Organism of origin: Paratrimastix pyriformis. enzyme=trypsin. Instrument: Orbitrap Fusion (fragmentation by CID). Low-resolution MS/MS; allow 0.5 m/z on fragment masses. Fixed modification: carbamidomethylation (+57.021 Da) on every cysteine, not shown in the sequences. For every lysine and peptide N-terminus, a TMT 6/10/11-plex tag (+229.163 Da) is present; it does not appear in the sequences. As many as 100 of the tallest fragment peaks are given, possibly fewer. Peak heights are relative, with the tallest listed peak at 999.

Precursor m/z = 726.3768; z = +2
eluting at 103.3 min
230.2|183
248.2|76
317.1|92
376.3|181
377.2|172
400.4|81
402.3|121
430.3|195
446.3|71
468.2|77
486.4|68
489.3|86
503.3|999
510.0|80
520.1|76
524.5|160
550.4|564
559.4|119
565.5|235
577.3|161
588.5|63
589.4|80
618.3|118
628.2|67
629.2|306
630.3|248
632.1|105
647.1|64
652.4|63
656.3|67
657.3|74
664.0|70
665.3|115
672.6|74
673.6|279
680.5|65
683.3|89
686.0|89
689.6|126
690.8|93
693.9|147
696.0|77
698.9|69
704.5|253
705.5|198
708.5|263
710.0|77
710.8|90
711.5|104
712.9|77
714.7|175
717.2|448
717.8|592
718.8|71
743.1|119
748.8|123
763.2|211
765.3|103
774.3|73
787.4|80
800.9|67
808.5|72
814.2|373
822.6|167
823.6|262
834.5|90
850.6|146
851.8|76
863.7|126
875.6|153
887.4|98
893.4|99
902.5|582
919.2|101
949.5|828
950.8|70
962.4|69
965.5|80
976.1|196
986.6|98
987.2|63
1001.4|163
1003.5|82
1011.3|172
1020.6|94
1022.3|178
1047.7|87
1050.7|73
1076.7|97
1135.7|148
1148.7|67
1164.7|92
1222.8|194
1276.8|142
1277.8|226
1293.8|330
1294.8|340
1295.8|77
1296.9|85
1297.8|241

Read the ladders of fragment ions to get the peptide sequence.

With a charge of 2+, the precursor at m/z 726.3768 amounts to 1450.739 Da as a neutral molecule.

From a start of water plus a proton (19.018), the y ions read from the C-terminal end:
y 503.3: +484.3 = an unresolved gap
y 618.3: +115.0 = D
y 875.6: +257.3 = perhaps A + W, or C(+57.02) + P, or E + Q, or R + T (order unknown)
y 1135.7: +260.1 = perhaps E + M, or F + L/I, or L/I + M(+15.99), or P + Y (order unknown)
Taking the last y ion from MH+ leaves 316.0 = S with the terminal +229.16

The b ladder begins at 1.007 (a proton) and is read from the N-terminus:
b1 317.1: +316.1 = S with the terminal +229.16
b2 430.3: +113.2 = L/I
b3 577.3: +147.0 = F
b5 834.5: +257.2 = perhaps A + W, or C(+57.02) + P, or E + Q, or R + T (order unknown)
b6 949.5: +115.0 = D
b7 1020.6: +71.1 = A
b8 1148.7: +128.1 = Q
b9 1277.8: +129.1 = E
Gap between the last b ion and the whole peptide (MH+, less water): 155.9 = R

From these steps alone: SLF[gap 257.2]DAQER. L = Leu or Ile.

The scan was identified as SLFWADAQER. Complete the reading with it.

Gap 257.2 -> WA (257.116)
Whole peptide: calculated 1450.741 Da, measured 1450.739.

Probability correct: 99%
Peak labels: {"b(1)": 317.1, "a(2)": 402.3, "b(2)": 430.3, "y(4)": 503.3, "b(3)-H2O or y(9)-H2O²⁺": 559.4, "b(3)": 577.3, "y(5)": 618.3, "parent-H2O²⁺": 717.8, "b(5)": 834.5, "y(7)": 875.6, "b(6)": 949.5, "b(7)": 1020.6, "y(9)": 1135.7, "b(8)": 1148.7, "b(9)": 1277.8}